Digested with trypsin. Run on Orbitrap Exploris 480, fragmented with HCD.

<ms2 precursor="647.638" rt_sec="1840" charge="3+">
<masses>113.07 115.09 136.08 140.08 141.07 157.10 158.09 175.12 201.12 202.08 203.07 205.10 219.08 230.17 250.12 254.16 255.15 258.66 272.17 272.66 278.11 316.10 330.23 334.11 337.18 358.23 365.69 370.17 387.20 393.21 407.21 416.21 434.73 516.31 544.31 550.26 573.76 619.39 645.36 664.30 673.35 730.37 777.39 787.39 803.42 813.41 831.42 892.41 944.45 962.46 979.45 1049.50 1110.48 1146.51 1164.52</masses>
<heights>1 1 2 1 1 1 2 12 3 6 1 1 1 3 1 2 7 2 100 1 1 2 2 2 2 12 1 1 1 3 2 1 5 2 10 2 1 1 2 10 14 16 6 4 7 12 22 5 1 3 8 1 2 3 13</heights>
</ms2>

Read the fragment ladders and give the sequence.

The neutral mass is 1939.892 Da for the 3+ precursor at m/z 647.638.

Stepping through the y ions from the C-terminus, beginning from water plus a proton (19.018):
y1 175.12: +156.10 = R
y2 272.17: +97.05 = P
y3 387.20: +115.03 = D
y4 550.26: +163.06 = Y
y5 664.30: +114.04 = N
y6 777.39: +113.09 = L/I
y7 892.41: +115.02 = D
y8 979.45: +87.04 = S
y9 1110.48: +131.03 = M
Mass difference, last y ion to MH+: 830.42 = residues left unassigned

b ladder as read from the N-terminus, with a proton (1.007) as the base:
b1 358.23: +357.22 = Q with the terminal +229.16
b2 544.31: +186.08 = W
b3 673.35: +129.04 = E
b4 730.37: +57.02 = G
b5 831.42: +101.05 = T
b6 962.46: +131.04 = M
b7 1049.50: +87.04 = S
b8 1164.52: +115.02 = D

[TMT6plex]-QWEGTMSDINYDPR is the matched peptide, and its calculated mass is 1939.894 Da. The mass differences alone cannot distinguish L from I.

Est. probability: 0.99
Assigned peaks: 136.08 imm Y; 158.09 y1-NH3; 175.12 y1; 203.07 SD internal; 219.08 MS internal; 230.17 whole tag; 250.12 NY-CO internal; 254.16 y2-H2O; 255.15 y2-NH3; 272.17 y2; 278.11 NY internal; 316.10 MSD-H2O internal; 330.23 a1; 334.11 MSD internal; 358.23 b1; 370.17 y3-NH3; 387.20 y3; 516.31 a2; 544.31 b2; 550.26 y4; 645.36 a3; 664.30 y5; 673.35 b3; 730.37 b4; 777.39 y6; 803.42 a5; 813.41 b5-H2O; 831.42 b5; 892.41 y7; 944.45 b6-H2O; 962.46 b6; 979.45 y8; 1049.50 b7; 1110.48 y9; 1146.51 b8-H2O; 1164.52 b8